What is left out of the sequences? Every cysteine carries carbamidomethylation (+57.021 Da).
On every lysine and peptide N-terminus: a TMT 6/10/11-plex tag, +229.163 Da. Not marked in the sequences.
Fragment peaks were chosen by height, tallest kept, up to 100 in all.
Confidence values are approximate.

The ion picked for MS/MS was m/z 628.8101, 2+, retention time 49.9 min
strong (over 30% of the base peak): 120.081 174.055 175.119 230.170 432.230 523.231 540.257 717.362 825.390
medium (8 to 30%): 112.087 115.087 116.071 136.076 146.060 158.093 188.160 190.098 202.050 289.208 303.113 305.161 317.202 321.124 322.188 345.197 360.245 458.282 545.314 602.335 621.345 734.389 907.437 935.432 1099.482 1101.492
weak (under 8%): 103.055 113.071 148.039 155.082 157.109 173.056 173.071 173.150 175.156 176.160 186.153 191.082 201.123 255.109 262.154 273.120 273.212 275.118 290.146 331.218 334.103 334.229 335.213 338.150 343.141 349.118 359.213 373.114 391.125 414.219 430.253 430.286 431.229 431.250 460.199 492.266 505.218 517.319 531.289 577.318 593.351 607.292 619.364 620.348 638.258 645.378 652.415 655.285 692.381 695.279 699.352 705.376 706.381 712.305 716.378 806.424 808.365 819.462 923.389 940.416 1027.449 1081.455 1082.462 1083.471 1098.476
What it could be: {"SDIGDW(diox)FR": 0.90}
Mods: dioxidation on W6; Monoisotopic mass: 1255.6036 Da; Precursor mass error: +1.6 ppm; Bonds covered: 7 of 7; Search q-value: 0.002; Source protein: Derlin-1 (Derl1, Q99J56); Measured neutral mass: 1255.606 Da; Order taken from the database: none
Peak assignments:
R-NH3 immonium 112.087
F immonium 120.081
y1-H2O 157.109
y1-NH3 158.093
GD internal 173.056
y1 175.119
cleaved tag 230.170
a1 289.208
y2-NH3 305.161
b1 317.202
y2 322.188
DW(diox) internal 334.103
GDW(diox) internal 391.125
b2-H2O 414.219
b2 432.230
a3 517.319
y3-NH3 523.231
y3 540.257
b3 545.314
b4 602.335
y4-NH3 638.258
y4 655.285
y5-NH3 695.279
b5-H2O 699.352
y5 712.305
b5 717.362
y6-NH3 808.365
y6 825.390
a6 907.437
y7-NH3 923.389
b6 935.432
y7 940.416

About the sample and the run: Sample from Mus musculus. Recorded for this sample: strain: C57BL/6 background; material: tibialis anterior muscle; health: mixed: healthy and Duchenne muscular dystrophy models; multiplexed genotypes: wild type, mdx, mdx52 (3 mice each); fraction: IEF fraction 21. Digested with trypsin. Instrument: Q Exactive; fragmentation: HCD.